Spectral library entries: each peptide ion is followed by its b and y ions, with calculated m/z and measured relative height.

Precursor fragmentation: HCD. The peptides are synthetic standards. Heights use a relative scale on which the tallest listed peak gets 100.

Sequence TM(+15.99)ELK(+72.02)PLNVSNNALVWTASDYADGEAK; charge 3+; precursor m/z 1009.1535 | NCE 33
147.1128	68	y1+
218.1499	74	y2+
249.0903	55	b2+
378.1329	100	b3+
404.2140	64	y4+
491.2170	81	b4+
519.2409	75	y5+
590.2780	47	y6+
691.3331	72	b5+
753.3414	71	y7+
955.4003	38	y9+
1000.5115	56	b17++
1026.4375	78	y10+
1127.4851	85	y11+
1313.5645	91	y12+

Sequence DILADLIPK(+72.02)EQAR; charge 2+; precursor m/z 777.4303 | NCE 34
175.1190	5	y1+
229.1183	21	b2+
246.1561	1	y2+
342.2024	15	b3+
374.2146	4	y3+
400.7167	4	y6++
413.2395	9	b4+
457.2587	1	y7++
503.2572	2	y4+
528.2664	15	b5+
641.3505	9	b6+
703.3734	2	y5+
754.4345	1	b7+
800.4261	100	y6+
913.5101	21	y7+
1026.5942	12	y8+
1141.6212	18	y9+
1212.6583	17	y10+
1325.7423	3	y11+

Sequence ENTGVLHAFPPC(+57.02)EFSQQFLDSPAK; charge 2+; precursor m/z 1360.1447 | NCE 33
315.2027	43	y3+
402.2347	75	y4+
751.3734	60	b7+
822.4105	100	b8+
969.4789	45	b9+
1750.8105	64	y15+

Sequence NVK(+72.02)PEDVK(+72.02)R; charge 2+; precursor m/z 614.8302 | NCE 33
175.1190	7	y1+
214.1186	6	b2+
375.2350	1	y2+
408.2165	6	y6++
414.2347	19	b3+
474.3035	7	y3+
508.2746	13	y7++
589.3304	5	y4+
718.3730	4	y5+
815.4258	100	y6+
1015.5419	23	y7+

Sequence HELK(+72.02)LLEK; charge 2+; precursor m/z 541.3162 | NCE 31
147.1128	100	y1+
267.1088	43	b2+
276.1554	27	y2+
290.6581	3	b4++
380.1928	5	b3+
389.2395	12	y3+
468.2635	3	b7++
502.3235	7	y4+
580.3090	22	b4+
693.3930	25	b5+
702.4396	20	y5+
806.4771	13	b6+
815.5237	40	y6+
935.5197	8	b7+
944.5663	31	y7+

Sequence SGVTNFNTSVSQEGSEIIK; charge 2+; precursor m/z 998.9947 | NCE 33
145.0608	22	b2+
147.1128	100	y1+
244.1292	52	b3+
260.1969	62	y2+
345.1768	32	b4+
373.2809	27	y3+
459.2198	51	b5+
606.2882	64	b6+

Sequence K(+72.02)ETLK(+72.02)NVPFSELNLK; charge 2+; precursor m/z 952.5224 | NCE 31
147.1128	17	y1+
260.1969	6	y2+
330.1660	33	b2+
374.2398	13	y3+
431.2137	87	b3+
487.3239	11	y4+
544.2977	20	b4+
616.3665	4	y5+
680.8772	11	y11++
703.3985	8	y6+
709.3641	1	b11++
852.4644	1	y14++
858.4567	11	b6+
947.5197	100	y8+
957.5251	8	b7+
1046.5880	14	y9+
1160.6310	27	y10+
1360.7471	12	y11+
1473.8312	9	y12+
1574.8788	4	y13+
1703.9214	2	y14+